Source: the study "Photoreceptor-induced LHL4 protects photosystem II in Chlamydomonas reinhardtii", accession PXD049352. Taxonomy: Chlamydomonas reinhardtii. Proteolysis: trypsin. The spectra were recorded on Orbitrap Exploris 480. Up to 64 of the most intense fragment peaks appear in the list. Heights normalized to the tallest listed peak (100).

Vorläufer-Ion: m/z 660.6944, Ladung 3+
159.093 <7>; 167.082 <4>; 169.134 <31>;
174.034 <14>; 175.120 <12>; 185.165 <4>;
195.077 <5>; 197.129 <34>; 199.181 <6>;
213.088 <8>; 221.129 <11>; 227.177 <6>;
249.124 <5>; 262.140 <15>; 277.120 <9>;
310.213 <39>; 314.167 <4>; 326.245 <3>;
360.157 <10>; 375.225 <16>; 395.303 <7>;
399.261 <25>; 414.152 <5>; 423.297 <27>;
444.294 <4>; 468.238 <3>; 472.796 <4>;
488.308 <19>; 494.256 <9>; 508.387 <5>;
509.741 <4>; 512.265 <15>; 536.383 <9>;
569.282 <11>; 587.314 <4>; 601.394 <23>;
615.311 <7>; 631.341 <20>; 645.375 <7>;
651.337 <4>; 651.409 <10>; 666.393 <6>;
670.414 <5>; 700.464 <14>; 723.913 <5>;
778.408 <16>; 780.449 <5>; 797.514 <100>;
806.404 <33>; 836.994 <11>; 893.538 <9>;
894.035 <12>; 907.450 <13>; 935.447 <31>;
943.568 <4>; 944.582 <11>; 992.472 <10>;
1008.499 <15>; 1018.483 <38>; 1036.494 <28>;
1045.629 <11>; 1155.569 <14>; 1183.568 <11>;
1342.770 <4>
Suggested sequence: [+26.0157]-RMPTFFETFPVLLLDK
Assignment confidence: 0.80
Other contenders: another sequence or form, 0.20
Identified fragments: 169.134: int PV-CO | 197.129: int PV | 199.181: int LL-CO | 221.129: int TF-CO | 227.177: int LL | 249.124: int TF | 262.140: y2 | 277.120: int FE | 310.213: int PVL | 314.167: b2 | 326.245: int VLL | 375.225: y3 | 399.261: y7++ | 423.297: int PVLL | 472.796: y8++ | 488.308: y4 | 494.256: b4-H2O | 509.741: b8-H2O++ | 512.265: b4 | 536.383: int PVLLL | 601.394: y5 | 651.409: int PVLLLD | 700.464: y6 | 778.408: a6 | 797.514: y7 | 806.404: b6 | 907.450: a7 | 935.447: b7 | 944.582: y8 | 1008.499: a8 | 1018.483: b8-H2O | 1036.494: b8 | 1045.629: y9 | 1155.569: a9 | 1183.568: b9